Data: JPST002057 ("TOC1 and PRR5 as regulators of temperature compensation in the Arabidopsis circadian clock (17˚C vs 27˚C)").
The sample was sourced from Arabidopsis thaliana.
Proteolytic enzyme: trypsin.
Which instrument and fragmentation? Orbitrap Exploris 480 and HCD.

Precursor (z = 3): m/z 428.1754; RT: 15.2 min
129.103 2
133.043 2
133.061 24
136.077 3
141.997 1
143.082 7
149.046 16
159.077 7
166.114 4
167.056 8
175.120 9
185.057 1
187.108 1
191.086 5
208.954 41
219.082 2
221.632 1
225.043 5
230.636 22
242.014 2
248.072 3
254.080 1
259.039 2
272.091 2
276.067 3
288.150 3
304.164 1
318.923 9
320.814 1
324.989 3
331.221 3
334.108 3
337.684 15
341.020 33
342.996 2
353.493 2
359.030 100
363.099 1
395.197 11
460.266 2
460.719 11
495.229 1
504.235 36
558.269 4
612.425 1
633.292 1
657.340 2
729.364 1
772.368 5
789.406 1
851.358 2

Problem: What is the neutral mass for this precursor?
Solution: 1281.504 Da, where the mass equals 3 times (m/z − 1.00728).

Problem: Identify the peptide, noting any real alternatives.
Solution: DC(+57.02)SMDVDERR
How sure: 99%

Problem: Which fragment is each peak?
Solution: 133.043 imm C(cam); 166.114 y2 2+; 175.120 y1; 221.632 y3-H2O 2+; 230.636 y3 2+; 248.072 a2; 276.067 b2; 288.150 y4 2+; 331.221 y2; 334.108 internal-SMD; 337.684 y5 2+; 363.099 b3; 395.197 y6 2+; 460.266 y3; 460.719 y7 2+; 495.229 y8-H2O 2+; 504.235 y8 2+; 558.269 y4-NH3; 657.340 y5-NH3; 772.368 y6-NH3

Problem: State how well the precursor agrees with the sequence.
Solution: Computed m/z 428.1765, giving -2.7 ppm error.

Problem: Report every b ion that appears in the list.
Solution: b2 and b3.

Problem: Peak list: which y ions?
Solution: y1, y2, y3, y4, y5, y6, y7 and y8.